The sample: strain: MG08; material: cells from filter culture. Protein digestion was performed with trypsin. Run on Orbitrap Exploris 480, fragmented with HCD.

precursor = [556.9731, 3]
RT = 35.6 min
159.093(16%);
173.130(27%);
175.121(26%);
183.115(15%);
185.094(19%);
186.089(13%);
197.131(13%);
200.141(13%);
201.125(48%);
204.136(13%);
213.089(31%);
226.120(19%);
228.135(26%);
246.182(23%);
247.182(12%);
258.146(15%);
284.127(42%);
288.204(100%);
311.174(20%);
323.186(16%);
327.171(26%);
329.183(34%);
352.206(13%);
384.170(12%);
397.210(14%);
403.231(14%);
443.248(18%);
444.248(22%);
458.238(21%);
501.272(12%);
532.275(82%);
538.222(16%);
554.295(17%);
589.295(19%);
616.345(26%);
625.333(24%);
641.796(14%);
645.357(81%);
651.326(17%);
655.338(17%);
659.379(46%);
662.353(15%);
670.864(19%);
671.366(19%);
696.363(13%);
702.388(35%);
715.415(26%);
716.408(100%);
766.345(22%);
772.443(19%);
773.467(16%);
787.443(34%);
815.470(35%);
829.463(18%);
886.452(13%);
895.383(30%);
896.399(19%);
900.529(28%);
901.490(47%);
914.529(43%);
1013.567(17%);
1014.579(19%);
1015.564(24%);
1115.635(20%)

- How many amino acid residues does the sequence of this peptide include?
  Peptide length = 16 residues.

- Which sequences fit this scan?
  {"AGVTPQTLNAAIEDLR": "99%"}

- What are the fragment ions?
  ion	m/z
y1	175.121
a3	200.141
b3	228.135
int GVT	258.146
y2	288.204
b4-H2O	311.174
y5(2+)	323.186
b4	329.183
y3	403.231
y4	532.275
b6	554.295
int PQTLNA	625.333
y5	645.357
b7	655.338
y12-NH3(2+)	662.353
y12(2+)	670.864
y12(2+) 13C	671.366
y7	787.443
y8	901.490

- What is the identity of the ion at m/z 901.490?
  The peak at m/z 901.490 belongs to y8, i.e. the last 8 residues (NAAIEDLR), charge 1+.

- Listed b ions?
  b3, b4, b6 and b7.